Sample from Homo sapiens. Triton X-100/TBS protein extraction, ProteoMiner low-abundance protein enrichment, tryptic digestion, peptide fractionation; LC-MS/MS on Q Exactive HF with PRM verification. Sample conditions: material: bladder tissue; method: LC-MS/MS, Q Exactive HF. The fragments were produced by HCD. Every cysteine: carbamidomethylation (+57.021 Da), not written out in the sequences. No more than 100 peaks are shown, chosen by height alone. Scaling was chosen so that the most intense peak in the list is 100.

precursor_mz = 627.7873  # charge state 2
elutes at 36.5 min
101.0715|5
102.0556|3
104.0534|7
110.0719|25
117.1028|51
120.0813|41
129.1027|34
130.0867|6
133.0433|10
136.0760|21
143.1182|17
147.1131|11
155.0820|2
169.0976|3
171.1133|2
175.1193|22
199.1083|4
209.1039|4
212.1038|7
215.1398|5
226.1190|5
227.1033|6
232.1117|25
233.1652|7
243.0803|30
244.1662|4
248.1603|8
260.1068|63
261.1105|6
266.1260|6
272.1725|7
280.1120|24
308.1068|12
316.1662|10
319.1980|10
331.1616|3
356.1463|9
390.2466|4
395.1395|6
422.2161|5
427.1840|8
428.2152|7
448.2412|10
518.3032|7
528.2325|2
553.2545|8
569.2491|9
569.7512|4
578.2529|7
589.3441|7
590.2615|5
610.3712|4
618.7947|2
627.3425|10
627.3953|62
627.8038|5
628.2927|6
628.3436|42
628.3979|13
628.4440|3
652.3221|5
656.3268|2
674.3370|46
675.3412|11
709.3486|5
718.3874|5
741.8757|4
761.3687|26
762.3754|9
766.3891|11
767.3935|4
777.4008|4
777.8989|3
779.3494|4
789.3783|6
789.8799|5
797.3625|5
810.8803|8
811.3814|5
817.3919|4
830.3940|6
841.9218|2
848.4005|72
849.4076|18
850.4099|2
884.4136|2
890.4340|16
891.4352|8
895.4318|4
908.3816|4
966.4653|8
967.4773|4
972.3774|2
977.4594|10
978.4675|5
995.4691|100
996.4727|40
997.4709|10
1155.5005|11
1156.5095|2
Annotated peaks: 147.1131 = y1 +K; 248.1603 = y2 +T; 319.1980 = y3 +A; 448.2412 = y4 +E; 674.3370 = y6 +PE; 761.3687 = y7 +S; 848.4005 = y8 +S; 995.4691 = y9 +F; 1155.5005 = y10 +C; 578.2529 = y10^2; 260.1068 = b2 +VC; 129.1027 = y1-H2O; 130.0867 = y1-NH3; 656.3268 = y6-H2O; 830.3940 = y8-H2O; 977.4594 = y9-H2O; 569.2491 = y10-H2O^2; 232.1117 = a2; 199.1083 = internal-PE-CO; 227.1033 = internal-PE; 280.1120 = internal-CF-CO; 308.1068 = internal-CF; 356.1463 = internal-PEE; 395.1395 = internal-CFS; 427.1840 = internal-PEEA; 528.2325 = internal-PEEAT; 102.0556 = E immonium; 120.0813 = F immonium; 133.0433 = C(cam) immonium; 261.1105 = b2+i; 569.7512 = y10-H2O^2+i; 675.3412 = y6+i; 762.3754 = y7+i; 849.4076 = y8+i; 850.4099 = y8+2i; 978.4675 = y9-H2O+i; 996.4727 = y9+i; 997.4709 = y9+2i; 1156.5095 = y10+i
Ranked matches:
1. VCFSSPEEATK, 0.99
Mods: only the fixed ones; Monoisotopic mass: 1253.5598 Da; Precursor error: +0.2 ppm; Explained intensity: 55%; Backbone bonds with an ion: 9 of 10; Stretches of unproven order: P6-E7